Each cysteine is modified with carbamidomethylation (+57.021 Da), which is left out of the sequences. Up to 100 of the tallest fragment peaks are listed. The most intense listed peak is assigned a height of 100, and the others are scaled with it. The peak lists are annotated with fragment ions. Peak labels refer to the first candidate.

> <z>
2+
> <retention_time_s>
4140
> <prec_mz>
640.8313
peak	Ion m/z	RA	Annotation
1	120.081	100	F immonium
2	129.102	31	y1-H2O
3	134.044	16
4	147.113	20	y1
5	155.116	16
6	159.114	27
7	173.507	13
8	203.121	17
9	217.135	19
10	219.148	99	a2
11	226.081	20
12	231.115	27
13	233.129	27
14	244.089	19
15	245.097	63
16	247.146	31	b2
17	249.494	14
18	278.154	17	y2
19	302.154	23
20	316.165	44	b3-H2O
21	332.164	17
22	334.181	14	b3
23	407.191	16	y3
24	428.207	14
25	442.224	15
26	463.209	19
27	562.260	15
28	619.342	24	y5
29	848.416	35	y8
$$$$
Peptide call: VFSVGGDLVEMK (confidence 99%)
PTMs: none
Formula: C57H93N13O18S
Monoisotopic mass: 1279.6482 Da
Precursor mass error: -0.1 ppm
Bond coverage: 7 of 11
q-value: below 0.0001
From protein: Trans-2-decenoyl-[acyl-carrier-protein] isomerase (fabM, Q8DR19)
Neutral mass: 1279.648 Da
Order not fixed by the main ion series: V1-F2, G5-D7, L8-V9

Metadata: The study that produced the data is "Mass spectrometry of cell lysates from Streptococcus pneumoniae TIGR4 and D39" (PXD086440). Organisms in this study: Streptococcus pneumoniae TIGR4 and Streptococcus pneumoniae D39. Sample conditions: strain: D39; genotype: wild type; material: cell lysate; extract: size-exclusion fractions 4-5, >10 kDa, SDS-PAGE band. Digest: trypsin. Instrument | Q Exactive HF.